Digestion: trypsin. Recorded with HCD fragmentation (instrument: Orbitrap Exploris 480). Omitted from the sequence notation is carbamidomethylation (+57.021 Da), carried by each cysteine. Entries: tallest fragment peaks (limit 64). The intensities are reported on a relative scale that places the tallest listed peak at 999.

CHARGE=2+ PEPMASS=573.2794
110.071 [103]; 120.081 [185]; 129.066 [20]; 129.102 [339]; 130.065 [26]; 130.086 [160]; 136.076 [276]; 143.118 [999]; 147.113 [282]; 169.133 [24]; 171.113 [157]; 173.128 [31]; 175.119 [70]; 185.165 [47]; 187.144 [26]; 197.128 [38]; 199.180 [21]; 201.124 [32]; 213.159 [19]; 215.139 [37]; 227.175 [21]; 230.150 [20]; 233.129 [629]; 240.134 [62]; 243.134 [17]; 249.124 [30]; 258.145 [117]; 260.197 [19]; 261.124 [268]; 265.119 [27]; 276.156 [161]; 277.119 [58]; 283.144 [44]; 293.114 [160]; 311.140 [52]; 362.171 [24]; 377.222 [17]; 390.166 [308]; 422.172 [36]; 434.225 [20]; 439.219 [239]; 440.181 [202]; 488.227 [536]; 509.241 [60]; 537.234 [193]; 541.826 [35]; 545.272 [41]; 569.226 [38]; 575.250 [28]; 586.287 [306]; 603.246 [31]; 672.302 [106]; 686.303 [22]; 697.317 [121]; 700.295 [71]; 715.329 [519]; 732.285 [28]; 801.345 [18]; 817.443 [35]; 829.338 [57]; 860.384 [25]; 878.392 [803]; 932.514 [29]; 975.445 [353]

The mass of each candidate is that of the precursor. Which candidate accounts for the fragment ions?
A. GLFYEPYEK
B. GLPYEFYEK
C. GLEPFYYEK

Which one? B, GLPYEFYEK.

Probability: 0.99
Fragment assignments:
m/z 120.081: immonium F
m/z 129.102: y1-H2O+
m/z 130.086: y1-NH3+
m/z 136.076: immonium Y
m/z 143.118: a2+
m/z 147.113: y1+
m/z 171.113: b2+
m/z 233.129: PY-CO internal
m/z 249.124: EF-CO internal
m/z 258.145: y2-H2O+
m/z 261.124: PY internal
m/z 265.119: YE-CO internal
m/z 276.156: y2+
m/z 277.119: EF internal
m/z 283.144: FY-CO internal
m/z 293.114: YE internal
m/z 311.140: FY internal
m/z 390.166: PYE internal
m/z 422.172: YEF-H2O internal
m/z 439.219: y3+
m/z 440.181: YEF internal
m/z 488.227: y7++
m/z 537.234: PYEF internal
m/z 569.226: EFYE internal
m/z 586.287: y4+
m/z 603.246: YEFY internal
m/z 697.317: y5-H2O+
m/z 700.295: PYEFY internal
m/z 715.329: y5+
m/z 829.338: PYEFYE internal
m/z 860.384: y6-H2O+
m/z 878.392: y6+
m/z 975.445: y7+